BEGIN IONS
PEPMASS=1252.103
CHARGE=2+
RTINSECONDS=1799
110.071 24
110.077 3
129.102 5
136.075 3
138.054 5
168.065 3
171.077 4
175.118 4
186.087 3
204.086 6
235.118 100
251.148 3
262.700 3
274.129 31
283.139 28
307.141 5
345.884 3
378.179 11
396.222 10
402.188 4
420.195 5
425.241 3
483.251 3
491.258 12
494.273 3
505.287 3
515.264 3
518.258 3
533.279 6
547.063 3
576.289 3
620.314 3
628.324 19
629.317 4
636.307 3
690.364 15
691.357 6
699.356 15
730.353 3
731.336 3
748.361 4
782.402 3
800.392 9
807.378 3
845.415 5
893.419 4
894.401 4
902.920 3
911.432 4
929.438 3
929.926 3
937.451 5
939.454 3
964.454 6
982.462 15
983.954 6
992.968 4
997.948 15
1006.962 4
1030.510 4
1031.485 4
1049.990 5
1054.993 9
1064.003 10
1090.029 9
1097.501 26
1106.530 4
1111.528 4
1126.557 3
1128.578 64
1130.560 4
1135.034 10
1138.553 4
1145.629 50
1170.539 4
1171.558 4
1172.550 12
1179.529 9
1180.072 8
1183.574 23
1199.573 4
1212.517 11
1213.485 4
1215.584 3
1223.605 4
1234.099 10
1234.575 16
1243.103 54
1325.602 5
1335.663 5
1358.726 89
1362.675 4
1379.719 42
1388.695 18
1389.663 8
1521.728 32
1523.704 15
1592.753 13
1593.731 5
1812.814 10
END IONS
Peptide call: HPGQISAGYAPVLDC(cam)HTAHIAC(cam)K
Confidence in the match: high, 99%
Next best: nothing close
Modified residues: carbamidomethylation on C15 and carbamidomethylation on C22; Calculated monoisotopic mass: 2502.1896 Da; Species: Homo sapiens; Neutral mass: 2502.191 Da
Identified fragments: 110.071 is Imm-H, 129.102 is y1-H2O, 136.075 is Imm-Y, 186.087 is internal-GQ, 235.118 is b2, 251.148 is internal-HI, 274.129 is b3-H2O, 283.139 is internal-PGQ, 307.141 is y2, 378.179 is y3, 396.222 is internal-PGQI, 402.188 is b4-H2O, 420.195 is b4, 483.251 is internal-PGQIS, 491.258 is y4, 505.287 is a5, 515.264 is b5-H2O, 533.279 is b5, 620.314 is b6, 628.324 is y5, 691.357 is b7, 699.356 is y6, 730.353 is b8-H2O, 731.336 is b8-NH3, 748.361 is b8, 782.402 is y7-H2O, 800.392 is y7, 893.419 is b9-H2O, 894.401 is b9-NH3, 902.920 is b17++, 911.432 is b9, 929.438 is b18-H2O++, 929.926 is b18-NH3++, 937.451 is y8, 964.454 is b10-H2O, 982.462 is b10, 997.948 is b19-H2O++, 1006.962 is b19++, 1054.993 is b20-NH3++, 1090.029 is b21-H2O++, 1097.501 is y9, 1106.530 is y20++, 1135.034 is y21++, 1170.539 is b22-NH3++, 1183.574 is y22++, 1212.517 is y10, 1243.103 is p-H2O++, 1325.602 is y11, 1388.695 is b14-H2O, 1389.663 is b14-NH3, 1521.728 is y13, 1592.753 is y14, 1812.814 is y16

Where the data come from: Origin (species): Homo sapiens. Sample details: run type: fraction series; strain: MHCC97H; material: cells; health: hepatocellular carcinoma; method: Q Exactive, data-dependent LC-MS/MS. Fragmented using HCD.